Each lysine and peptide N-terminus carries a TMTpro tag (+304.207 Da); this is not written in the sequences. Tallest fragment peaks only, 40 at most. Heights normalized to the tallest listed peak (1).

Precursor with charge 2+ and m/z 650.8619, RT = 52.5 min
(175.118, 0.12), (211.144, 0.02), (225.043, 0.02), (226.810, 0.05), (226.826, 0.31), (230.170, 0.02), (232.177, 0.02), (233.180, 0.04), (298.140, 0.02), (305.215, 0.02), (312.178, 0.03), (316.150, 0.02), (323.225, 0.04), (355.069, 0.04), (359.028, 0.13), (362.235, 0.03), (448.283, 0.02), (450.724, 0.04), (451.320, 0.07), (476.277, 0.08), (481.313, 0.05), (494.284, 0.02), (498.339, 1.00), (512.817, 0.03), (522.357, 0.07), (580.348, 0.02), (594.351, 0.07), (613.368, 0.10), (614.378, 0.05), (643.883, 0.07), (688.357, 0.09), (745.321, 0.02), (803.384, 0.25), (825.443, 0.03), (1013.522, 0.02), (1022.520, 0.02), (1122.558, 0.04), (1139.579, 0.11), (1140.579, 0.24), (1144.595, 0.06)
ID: GNPDDPLLR
Confidence: confident
Modified residues: only the fixed ones | Calculated monoisotopic mass: 1299.7108 Da | Precursor mass error: -1.2 ppm | Bond coverage: 6 of 8 | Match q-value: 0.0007
Assignments: y1 (175.118), y4 (498.339), y5 (613.368), y7 (825.443), b1 (362.235), b2 (476.277), b4 (688.357), b5 (803.384), b7 (1013.522), y4-NH3 (481.313), a2 (448.283), internal PL (211.144), whole tag (305.215)

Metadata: Proteolysis was carried out with trypsin. Tandem mass spectra were obtained on Orbitrap Fusion Lumos.